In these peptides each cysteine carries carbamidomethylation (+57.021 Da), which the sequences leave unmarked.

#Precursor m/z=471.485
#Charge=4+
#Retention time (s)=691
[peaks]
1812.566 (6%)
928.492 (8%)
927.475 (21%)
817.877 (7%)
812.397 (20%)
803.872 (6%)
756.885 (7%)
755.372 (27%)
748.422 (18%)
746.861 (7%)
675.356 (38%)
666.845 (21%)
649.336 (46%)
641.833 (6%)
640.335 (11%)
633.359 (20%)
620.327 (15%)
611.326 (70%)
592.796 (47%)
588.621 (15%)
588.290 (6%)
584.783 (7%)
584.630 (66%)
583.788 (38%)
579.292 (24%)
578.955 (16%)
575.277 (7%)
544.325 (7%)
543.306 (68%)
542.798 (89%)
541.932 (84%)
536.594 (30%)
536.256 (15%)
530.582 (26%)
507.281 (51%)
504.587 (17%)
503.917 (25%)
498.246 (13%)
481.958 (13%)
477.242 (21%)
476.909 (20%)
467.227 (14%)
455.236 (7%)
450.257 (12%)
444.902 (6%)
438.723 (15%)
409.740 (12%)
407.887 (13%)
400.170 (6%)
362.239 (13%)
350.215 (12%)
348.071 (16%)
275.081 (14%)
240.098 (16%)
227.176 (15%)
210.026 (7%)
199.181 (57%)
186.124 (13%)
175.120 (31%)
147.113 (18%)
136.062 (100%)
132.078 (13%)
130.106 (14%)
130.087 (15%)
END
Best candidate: MKNCQHANAERPTVAR
Match probability: 99%
Mods: only the fixed ones | Formula: C75H127N29O24S2 | Monoisotopic mass: 1881.9050 Da | Bond coverage: 10 of 15 | Organism: Homo sapiens | Order taken from the database: A9-E10, R11-A15
Fragment ions:
y1	175.120
y6^2	350.215
b6^2	400.170
y11^3	407.887
y15^4	438.723
y8^2	450.257
precursor-NH3^4	467.227
y13^3	503.917
y9^2	507.281
y14^3	541.932
y10^2	542.798
y15^3	584.630
y11^2	611.326
y12-NH3^2	666.845
y12^2	675.356
y13-NH3^2	746.861
y13^2	755.372
y14^2	812.397

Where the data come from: Species: Homo sapiens. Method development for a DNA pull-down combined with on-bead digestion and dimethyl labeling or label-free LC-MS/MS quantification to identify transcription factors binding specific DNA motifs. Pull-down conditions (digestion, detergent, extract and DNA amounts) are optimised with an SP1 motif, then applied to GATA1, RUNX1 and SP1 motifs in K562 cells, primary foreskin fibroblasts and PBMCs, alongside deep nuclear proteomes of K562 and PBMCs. Sample conditions: treatment: SP1 motif DNA; method: label-free; reduction/alkylation: DTT and iodoacetamide. Proteolysis: trypsin. The spectra were recorded with HCD fragmentation.